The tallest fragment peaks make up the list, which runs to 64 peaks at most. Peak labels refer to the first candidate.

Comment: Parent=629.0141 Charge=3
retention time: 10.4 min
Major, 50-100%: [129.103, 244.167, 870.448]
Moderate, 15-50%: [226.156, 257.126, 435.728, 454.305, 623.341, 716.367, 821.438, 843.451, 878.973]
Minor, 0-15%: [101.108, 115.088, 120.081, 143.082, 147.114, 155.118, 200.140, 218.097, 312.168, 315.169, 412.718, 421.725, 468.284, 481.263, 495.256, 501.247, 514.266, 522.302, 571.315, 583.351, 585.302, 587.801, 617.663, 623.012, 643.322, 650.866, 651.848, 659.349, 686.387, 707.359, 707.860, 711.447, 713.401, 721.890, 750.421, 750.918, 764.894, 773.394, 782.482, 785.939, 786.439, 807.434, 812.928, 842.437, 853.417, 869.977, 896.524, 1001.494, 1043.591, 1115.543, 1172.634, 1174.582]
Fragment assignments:
- 101.108: a1
- 120.081: imm(F)
- 129.103: y1-18
- 147.114: y1
- 200.140: b2
- 226.156: y2-18
- 244.167: y2
- 315.169: b3
- 412.718: b9-18^2
- 421.725: b9^2
- 454.305: y4
- 468.284: internal KEPL
- 495.256: b10^2
- 514.266: b6
- 522.302: y9^2
- 583.351: y5
- 585.302: b7
- 587.801: b12^2
- 623.012: p-18^3
- 623.341: p-17^3
- 650.866: y11^2
- 651.848: b13^2
- 686.387: y12^2
- 707.359: b14-18^2
- 707.860: b14-17^2
- 711.447: y6
- 713.401: b8
- 716.367: b14^2
- 750.421: y14^2
- 750.918: y14^2+i
- 764.894: b15^2
- 782.482: y7
- 785.939: y15^2
- 786.439: y15^2+i
- 812.928: b16-17^2
- 821.438: b16^2
- 842.437: b9
- 843.451: y16^2
- 869.977: b17^2
- 870.448: y17-17^2
- 878.973: y17^2
- 896.524: y8
- 1043.591: y9
- 1172.634: y10
- 1174.582: b12
Proposed sequence: KADAGAAKEFNAKEPLPK, probability 99%
Modifications: none | Monoisotopic mass: 1884.0105 Da | Precursor error: +5.3 ppm | Matched intensity: 83% | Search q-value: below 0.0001 | From protein: Electron transfer flavoprotein subunit alpha (DEACI_2542, A0A8S0WGG4) | Organism: Acididesulfobacillus acetoxydans | Neutral mass: 1884.020 Da
Further peaks fit a co-eluting peptide: AANMPNENIQR [z=2] - b2 143.082, b3 257.126, y5 659.349, y6 773.394, y8 1001.494

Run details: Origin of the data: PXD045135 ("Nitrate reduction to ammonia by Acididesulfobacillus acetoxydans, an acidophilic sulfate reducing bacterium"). Taxonomy: Acididesulfobacillus acetoxydans. Sample conditions: strain: DSM 29876; material: cells; medium: anoxic basal medium with glycerol and yeast extract; time: mid-exponential phase; treatment: sulfate as electron acceptor (20 mM sulfate). The proteins were cleaved with trypsin. The peptide ions were fragmented by HCD; the mass spectrometer was Orbitrap Exploris 480.